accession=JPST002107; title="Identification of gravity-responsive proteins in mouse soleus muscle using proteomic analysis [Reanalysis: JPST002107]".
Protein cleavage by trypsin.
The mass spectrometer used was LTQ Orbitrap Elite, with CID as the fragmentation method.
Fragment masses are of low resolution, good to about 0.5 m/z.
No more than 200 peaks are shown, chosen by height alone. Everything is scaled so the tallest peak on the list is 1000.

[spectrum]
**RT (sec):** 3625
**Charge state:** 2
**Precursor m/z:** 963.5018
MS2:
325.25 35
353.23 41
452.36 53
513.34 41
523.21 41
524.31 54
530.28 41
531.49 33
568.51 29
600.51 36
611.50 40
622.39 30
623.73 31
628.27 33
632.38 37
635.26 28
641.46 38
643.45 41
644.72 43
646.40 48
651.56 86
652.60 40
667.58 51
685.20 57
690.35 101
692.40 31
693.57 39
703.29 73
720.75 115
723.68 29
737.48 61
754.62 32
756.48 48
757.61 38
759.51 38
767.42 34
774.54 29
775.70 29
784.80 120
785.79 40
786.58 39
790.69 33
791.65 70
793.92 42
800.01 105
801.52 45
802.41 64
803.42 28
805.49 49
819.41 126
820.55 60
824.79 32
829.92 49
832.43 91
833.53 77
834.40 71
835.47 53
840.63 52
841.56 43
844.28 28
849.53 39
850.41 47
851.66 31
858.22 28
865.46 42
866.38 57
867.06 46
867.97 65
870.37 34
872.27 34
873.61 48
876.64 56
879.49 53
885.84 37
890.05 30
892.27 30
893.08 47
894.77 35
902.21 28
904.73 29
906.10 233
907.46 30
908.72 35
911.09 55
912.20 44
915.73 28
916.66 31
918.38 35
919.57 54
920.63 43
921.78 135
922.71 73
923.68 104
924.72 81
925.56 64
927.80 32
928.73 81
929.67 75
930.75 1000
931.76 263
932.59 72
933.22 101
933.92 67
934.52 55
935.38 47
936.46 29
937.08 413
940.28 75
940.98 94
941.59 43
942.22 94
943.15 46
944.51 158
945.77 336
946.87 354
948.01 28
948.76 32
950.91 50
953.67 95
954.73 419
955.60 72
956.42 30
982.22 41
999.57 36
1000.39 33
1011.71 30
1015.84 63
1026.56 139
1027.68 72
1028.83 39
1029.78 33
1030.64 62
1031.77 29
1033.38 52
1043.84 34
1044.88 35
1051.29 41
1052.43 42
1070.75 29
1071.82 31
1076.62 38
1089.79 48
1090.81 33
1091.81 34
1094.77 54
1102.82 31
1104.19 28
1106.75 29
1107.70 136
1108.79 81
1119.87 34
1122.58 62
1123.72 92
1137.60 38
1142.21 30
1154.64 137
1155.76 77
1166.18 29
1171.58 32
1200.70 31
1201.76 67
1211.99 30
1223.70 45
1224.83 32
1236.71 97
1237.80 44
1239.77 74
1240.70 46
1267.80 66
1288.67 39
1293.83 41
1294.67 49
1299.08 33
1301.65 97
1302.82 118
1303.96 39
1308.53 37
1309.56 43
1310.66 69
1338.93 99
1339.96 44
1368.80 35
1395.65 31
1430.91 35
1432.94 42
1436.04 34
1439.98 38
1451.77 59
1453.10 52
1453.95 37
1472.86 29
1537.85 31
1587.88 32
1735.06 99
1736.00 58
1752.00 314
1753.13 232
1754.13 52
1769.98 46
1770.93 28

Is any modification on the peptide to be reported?
Modifications to report: none.

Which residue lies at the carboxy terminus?
Residue: arginine (R).

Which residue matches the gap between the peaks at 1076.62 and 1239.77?
The match is tyrosine (Y): gap 163.15, residue mass 163.06.

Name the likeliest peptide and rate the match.
RLGFSEEGSLYVLKGDR - 0.90

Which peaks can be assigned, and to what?
1107.70 (y10) | 1236.71 (y11) | 1769.98 (y16) | 690.35 (b6) | 819.41 (b7) | 1076.62 (b10) | 1239.77 (b11) | 1338.93 (b12) | 1451.77 (b13) | 1752.00 (b16) | 832.43 (y7-H2O) | 801.52 (b7-H2O) | 802.41 (b7-NH3) | 1735.06 (b16-NH3) | 954.73 (precursor-H2O^2+) | 803.42 (b7-NH3 isotope) | 820.55 (b7 isotope) | 1108.79 (y10 isotope) | 1237.80 (y11 isotope) | 1240.70 (b11 isotope) | 1339.96 (b12 isotope) | 1736.00 (b16-NH3 isotope) | 1753.13 (b16 isotope) | 1770.93 (y16 isotope)

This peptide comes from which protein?
Calsequestrin-2 (Casq2, O09161), residues 105 to 121.

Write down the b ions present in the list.
b6, b7, b10, b11, b12, b13 and b16.